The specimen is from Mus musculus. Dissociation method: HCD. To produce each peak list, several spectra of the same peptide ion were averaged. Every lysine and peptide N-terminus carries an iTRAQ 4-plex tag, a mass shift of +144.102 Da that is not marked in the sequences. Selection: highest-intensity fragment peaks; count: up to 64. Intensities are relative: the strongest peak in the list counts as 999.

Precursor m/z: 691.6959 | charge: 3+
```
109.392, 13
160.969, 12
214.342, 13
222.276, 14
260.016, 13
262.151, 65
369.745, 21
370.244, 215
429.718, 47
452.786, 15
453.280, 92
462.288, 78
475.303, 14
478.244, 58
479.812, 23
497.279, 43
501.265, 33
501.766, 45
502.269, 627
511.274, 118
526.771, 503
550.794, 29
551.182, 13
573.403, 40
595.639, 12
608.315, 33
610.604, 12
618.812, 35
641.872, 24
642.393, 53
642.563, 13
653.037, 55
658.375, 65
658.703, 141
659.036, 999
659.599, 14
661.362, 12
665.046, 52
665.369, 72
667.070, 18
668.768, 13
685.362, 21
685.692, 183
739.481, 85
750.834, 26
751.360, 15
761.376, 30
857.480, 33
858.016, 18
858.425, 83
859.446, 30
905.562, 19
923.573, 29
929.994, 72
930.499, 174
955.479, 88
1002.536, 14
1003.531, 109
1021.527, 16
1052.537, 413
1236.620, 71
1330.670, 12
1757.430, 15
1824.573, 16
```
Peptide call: RKPS(ph)PSPPPPTATESR (confidence 90%)
Elemental formula: C81[13C]6H146N25[15N]2O29P
Theoretical neutral mass: 2072.0659 Da
Backbone bonds with an ion: 7 of 15
Protein match: SWI/SNF complex subunit SMARCC1 (Smarcc1, P97496)
Taxon: Mus musculus
Stretches of unproven order: R1-K2, P3-S4, P5-S6, P10-E14, S15-R16
Peak annotations: y2 +SR at 262.151 | y7 at 761.376 | y8 +P at 858.425 | y8²⁺ at 429.718 | y9 +P at 955.479 | y9²⁺ at 478.244 | y10 +P at 1052.537 | y10²⁺ at 526.771 | y12 +PS at 1236.620 | y12²⁺ at 618.812 | y14²⁺ +PS(ph) at 750.834 | b2 +RK at 573.403 | b6 at 1021.527 | b6²⁺ at 511.274 | b4-H3PO4 at 739.481 | b4-H3PO4²⁺ at 370.244 | b6-H3PO4 at 923.573 | b6-H2O at 1003.531 | b6-H3PO4²⁺ at 462.288 | b6-H2O²⁺ at 502.269 | b7-H2O²⁺ at 550.794 | b14-H3PO4²⁺ at 857.480 | prec-H3PO4³⁺ at 659.036 | prec-H2O³⁺ at 685.692